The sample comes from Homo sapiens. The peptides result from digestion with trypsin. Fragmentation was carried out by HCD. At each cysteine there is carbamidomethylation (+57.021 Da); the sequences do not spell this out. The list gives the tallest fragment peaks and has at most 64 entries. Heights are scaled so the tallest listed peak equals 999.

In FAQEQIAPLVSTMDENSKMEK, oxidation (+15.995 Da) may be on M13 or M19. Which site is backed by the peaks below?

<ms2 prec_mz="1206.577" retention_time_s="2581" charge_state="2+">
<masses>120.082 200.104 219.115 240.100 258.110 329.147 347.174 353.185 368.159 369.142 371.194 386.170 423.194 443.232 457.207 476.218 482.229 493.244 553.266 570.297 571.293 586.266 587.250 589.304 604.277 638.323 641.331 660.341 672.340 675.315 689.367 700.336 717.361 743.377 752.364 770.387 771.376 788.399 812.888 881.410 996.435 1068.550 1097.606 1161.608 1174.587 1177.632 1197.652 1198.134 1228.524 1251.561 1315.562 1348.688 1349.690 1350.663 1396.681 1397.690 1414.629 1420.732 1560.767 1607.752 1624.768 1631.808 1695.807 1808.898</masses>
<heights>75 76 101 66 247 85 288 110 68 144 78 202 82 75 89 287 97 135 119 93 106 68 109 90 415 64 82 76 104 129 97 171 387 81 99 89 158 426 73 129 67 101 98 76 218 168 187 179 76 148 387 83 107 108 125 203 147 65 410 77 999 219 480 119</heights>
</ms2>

Localization to M19 is in line with y3 at 423.194, y6 at 752.364 and y7 at 881.410; localization to M13 is not. It sits on M19: FAQEQIAPLVSTMDENSKM[+15.9949]EK.

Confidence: very strong, 99%
Ions assigned: {"120.082": "immonium F", "200.104": "internal AQ", "219.115": "b2", "240.100": "internal QE-H2O", "258.110": "internal QE", "329.147": "internal AQE", "347.174": "b3", "353.185": "internal EQI-H2O", "368.159": "internal QEQ-H2O", "371.194": "internal EQI", "386.170": "internal QEQ", "423.194": "y3", "457.207": "internal AQEQ", "476.218": "b4", "586.266": "b5-H2O", "587.250": "b5-NH3", "604.277": "b5", "638.323": "y5", "689.367": "a6", "700.336": "b6-NH3", "717.361": "b6", "752.364": "y6", "770.387": "b7-H2O", "771.376": "b7-NH3", "788.399": "b7", "812.888": "y14++", "881.410": "y7", "996.435": "y8", "1097.606": "b10", "1174.587": "precursor-CH4SO++", "1228.524": "y10", "1251.561": "y11-CH4SO", "1315.562": "y11", "1414.629": "y12", "1560.767": "y14-CH4SO", "1607.752": "y14-NH3", "1624.768": "y14", "1631.808": "y15-CH4SO", "1695.807": "y15", "1808.898": "y16"}